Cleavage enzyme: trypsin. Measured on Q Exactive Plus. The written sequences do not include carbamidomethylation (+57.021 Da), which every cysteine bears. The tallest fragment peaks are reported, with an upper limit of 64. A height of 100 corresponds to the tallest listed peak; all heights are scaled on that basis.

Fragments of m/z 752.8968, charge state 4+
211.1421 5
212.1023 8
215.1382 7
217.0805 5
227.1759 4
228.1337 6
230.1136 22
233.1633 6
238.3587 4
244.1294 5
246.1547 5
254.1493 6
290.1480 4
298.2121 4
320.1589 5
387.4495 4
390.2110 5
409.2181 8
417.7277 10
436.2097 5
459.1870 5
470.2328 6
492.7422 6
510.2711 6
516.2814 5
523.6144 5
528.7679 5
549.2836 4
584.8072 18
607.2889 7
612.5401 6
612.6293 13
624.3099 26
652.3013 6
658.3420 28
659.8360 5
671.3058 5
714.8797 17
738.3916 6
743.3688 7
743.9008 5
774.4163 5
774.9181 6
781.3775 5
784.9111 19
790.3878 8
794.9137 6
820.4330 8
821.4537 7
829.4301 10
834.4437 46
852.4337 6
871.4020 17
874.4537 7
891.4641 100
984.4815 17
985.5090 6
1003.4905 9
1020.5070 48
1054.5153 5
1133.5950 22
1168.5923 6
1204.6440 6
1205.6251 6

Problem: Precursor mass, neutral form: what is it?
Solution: The expression (m/z − 1.00728) × 4 evaluates to 3007.558 Da.

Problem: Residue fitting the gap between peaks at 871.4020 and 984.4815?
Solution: The peaks are 113.0795 apart, matching leucine or isoleucine (L/I) with residue mass 113.0841.

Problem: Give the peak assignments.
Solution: 246.15 -> y_2 +AR, 409.22 -> y_3 +Y, 510.27 -> y_4 +T, 624.31 -> y_5 +N, 834.44 -> y_7 +PL, 417.73 -> y_7++, 891.46 -> y_8 +G, 1020.51 -> y_9 +E, 1133.60 -> y_10 +I, 1204.64 -> y_11 +A, 244.13 -> b_2 +DK, 871.40 -> b_8, 436.21 -> b_8++, 984.48 -> b_9 +L, 492.74 -> b_9++, 549.28 -> b_10++ +L, 1168.59 -> b_11 +A, 584.81 -> b_11++, 390.21 -> b_11+++, 658.34 -> b_12++ +F, 714.88 -> b_13++ +L, 829.43 -> b_16++ +GTA, 607.29 -> y_5-NH3, 874.45 -> y_8-NH3, 1003.49 -> y_9-NH3, 784.91 -> b_15-H2O++, 820.43 -> b_16-H2O++, 211.14 -> internal PL, 212.10 -> internal GTA-H2O, 227.18 -> internal LL, 228.13 -> internal LN, 230.11 -> internal GTA, 290.15 -> internal AFA, 298.21 -> internal ALL, 320.16 -> internal TAF

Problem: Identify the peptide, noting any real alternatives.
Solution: {"DKHFSQGALLAFLGTAFAIEGPLNTYAR": "firm"}